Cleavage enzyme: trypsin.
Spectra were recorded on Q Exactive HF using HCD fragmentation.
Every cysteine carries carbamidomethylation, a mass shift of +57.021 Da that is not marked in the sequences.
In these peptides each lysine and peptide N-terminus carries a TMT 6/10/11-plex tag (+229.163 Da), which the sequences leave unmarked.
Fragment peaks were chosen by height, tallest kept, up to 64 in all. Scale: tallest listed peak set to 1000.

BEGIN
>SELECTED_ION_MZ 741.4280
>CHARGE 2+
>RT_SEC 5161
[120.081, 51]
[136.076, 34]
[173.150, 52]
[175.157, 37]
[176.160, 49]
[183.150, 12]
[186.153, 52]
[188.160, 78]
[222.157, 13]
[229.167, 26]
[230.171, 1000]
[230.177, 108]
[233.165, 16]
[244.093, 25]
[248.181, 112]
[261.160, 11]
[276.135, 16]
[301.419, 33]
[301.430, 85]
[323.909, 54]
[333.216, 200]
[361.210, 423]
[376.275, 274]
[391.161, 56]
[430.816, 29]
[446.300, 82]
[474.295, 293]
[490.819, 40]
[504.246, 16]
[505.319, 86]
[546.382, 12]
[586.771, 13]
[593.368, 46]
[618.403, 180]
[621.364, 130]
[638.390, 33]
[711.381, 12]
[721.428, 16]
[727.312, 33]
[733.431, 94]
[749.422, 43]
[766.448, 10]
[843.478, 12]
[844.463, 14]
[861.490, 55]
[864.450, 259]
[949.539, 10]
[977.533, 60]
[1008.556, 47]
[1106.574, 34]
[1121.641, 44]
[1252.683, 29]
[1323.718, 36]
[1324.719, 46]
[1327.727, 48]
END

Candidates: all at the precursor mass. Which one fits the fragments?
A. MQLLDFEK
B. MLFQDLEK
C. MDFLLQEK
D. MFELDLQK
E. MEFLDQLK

Option B, MLFQDLEK. b and y ions with a match: 6 for A, 14 for B, 6 for C, 4 for D and 4 for E.

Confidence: 0.99
Fragment annotation:
376.275: y1
505.319: y2
618.403: y3
733.431: y4
861.490: y5
1008.556: y6
1121.641: y7
361.210: b1
474.295: b2
621.364: b3
749.422: b4
864.450: b5
977.533: b6
1106.574: b7
843.478: y5-H2O
844.463: y5-NH3
333.216: a1
446.300: a2
593.368: a3
721.428: a4
949.539: a6
233.165: internal LF-CO
244.093: internal QD
261.160: internal LF
276.135: internal FQ
391.161: internal FQD
504.246: internal LFQD
120.081: immonium F
230.171: whole tag